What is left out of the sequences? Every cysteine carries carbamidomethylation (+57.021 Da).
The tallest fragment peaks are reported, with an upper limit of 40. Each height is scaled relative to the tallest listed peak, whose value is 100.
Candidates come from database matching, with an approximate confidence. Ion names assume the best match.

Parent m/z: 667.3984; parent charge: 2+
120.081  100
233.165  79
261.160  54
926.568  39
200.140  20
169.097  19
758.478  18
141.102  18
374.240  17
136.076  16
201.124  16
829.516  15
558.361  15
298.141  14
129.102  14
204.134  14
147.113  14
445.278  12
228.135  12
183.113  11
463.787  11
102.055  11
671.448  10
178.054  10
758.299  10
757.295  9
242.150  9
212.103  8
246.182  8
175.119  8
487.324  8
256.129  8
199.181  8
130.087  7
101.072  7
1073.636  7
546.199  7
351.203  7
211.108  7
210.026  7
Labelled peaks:
147.113 y1
246.182 y2
374.240 y3
487.324 y4
558.361 y5
671.448 y6
758.478 y7
829.516 y8
926.568 y9
463.787 y9++
1073.636 y10
261.160 b2
129.102 y1-H2O
130.087 y1-NH3
233.165 a2
141.102 internal PA-CO
169.097 internal PA
183.113 internal SI-H2O
200.140 internal QV-CO
201.124 internal SI
228.135 internal QV
242.150 internal LQ
256.129 internal PAS
101.072 immonium Q
120.081 immonium F
Likeliest peptide: FLFPASIALQVK (prob. 99%)
Calculated monoisotopic mass: 1332.7806 Da; Intensity explained: 78%; Backbone bonds with an ion: 10 of 11; Stretches of unproven order: F1-L2

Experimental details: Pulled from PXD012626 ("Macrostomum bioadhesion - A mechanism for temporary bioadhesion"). The analysed material came from Macrostomum lignano. Conditions of this sample: strain: DV1; material: tail tissue; extract: deglycosylated. The peptides result from digestion with trypsin. Precursors were fragmented using HCD; instrument: Q Exactive.